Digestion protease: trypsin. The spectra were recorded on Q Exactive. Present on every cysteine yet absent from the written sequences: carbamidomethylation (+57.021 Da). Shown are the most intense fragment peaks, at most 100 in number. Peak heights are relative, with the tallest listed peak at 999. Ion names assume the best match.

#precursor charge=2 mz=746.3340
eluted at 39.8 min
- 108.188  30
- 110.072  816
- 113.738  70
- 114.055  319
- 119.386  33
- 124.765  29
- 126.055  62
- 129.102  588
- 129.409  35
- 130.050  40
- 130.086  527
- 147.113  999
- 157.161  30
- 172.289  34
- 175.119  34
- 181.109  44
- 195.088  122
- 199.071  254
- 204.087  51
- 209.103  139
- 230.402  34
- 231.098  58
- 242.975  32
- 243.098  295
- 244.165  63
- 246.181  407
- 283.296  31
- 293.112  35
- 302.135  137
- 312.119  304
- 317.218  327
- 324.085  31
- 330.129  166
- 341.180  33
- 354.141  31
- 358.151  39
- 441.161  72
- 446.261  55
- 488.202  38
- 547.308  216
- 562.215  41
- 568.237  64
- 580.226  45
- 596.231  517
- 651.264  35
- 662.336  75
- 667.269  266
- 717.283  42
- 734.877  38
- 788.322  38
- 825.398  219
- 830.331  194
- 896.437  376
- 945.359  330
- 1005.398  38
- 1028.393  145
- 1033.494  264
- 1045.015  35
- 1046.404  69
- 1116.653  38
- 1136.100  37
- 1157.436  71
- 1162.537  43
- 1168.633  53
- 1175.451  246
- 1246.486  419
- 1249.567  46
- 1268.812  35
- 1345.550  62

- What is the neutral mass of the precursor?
  Using (m/z − 1.00728) × 2, the mass is 1490.653 Da.

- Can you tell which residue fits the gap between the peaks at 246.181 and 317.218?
  That is a gap of 71.037, so it matches alanine (A) (residue mass 71.037).

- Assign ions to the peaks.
  147.11: y(1) | 246.18: y(2) | 317.22: y(3) | 446.26: y(4) | 547.31: y(5) | 662.34: y(6) | 825.40: y(7) | 896.44: y(8) | 1033.49: y(9) | 1162.54: y(10) | 1249.57: y(11) | 114.06: b(1) | 243.10: b(2) | 330.13: b(3) | 596.23: b(5) | 667.27: b(6) | 830.33: b(7) | 945.36: b(8) | 1046.40: b(9) | 1175.45: b(10) | 1246.49: b(11) | 1345.55: b(12) | 129.10: y(1)-H2O | 130.09: y(1)-NH3 | 312.12: b(3)-H2O | 441.16: b(4)-H2O | 1028.39: b(9)-H2O | 1157.44: b(10)-H2O | 302.14: a(3) | 568.24: a(5) | 181.11: internal HA-CO | 209.10: internal HA | 231.10: internal TE | 354.14: internal SEH | 110.07: Imm-H

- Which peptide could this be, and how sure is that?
  (+42.01)-AESEHAYDTEAVK 99%

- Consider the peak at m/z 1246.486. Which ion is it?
  mz=1246.486; ion=b(11); description=the first 11 residues (AESEHAYDTEA), charge 1+

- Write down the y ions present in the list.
  y1, y2, y3, y4, y5, y6, y7, y8, y9, y10 and y11.

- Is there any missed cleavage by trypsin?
  No missed cleavages.

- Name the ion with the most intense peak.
  The ion y(1) accounts for m/z 147.113: the last residue (K), charge 1+.